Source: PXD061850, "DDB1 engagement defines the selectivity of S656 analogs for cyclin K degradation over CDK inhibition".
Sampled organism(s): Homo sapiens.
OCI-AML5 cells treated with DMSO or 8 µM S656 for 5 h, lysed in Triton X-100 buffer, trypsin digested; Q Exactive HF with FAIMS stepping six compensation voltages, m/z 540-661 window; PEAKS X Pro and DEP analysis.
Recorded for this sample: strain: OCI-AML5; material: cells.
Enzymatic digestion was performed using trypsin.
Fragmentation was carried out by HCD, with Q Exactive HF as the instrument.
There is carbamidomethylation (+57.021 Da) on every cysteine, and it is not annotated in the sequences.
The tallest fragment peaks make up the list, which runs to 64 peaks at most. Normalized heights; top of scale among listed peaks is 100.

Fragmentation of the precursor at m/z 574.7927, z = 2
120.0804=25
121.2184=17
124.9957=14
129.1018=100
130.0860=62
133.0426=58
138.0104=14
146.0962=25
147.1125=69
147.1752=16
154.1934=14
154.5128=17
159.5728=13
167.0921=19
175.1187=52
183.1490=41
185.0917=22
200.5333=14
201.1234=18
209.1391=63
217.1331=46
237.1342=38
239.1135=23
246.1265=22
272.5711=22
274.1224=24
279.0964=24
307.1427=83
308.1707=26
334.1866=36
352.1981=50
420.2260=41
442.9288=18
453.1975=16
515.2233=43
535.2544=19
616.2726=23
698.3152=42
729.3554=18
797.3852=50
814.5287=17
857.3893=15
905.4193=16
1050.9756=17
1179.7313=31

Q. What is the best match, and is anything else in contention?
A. {"LTHVYDLCK": "99%"}

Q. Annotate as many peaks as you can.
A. {"129.1018": "y1-H2O", "130.0860": "y1-NH3", "133.0426": "Imm-C(cam)", "147.1125": "y1", "217.1331": "b4-H2O^2", "307.1427": "y2", "334.1866": "b3-H2O", "352.1981": "b3", "420.2260": "y3", "515.2233": "int(HVYD)", "535.2544": "y4", "698.3152": "y5", "729.3554": "b6", "797.3852": "y6"}

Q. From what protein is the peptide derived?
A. DNA-directed RNA polymerase II subunit RPB1 (POLR2A, P24928), residues 141 to 149.

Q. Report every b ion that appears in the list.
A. b3 and b6.

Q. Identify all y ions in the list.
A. y1, y2, y3, y4, y5 and y6.

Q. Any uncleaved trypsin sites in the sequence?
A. No site was missed.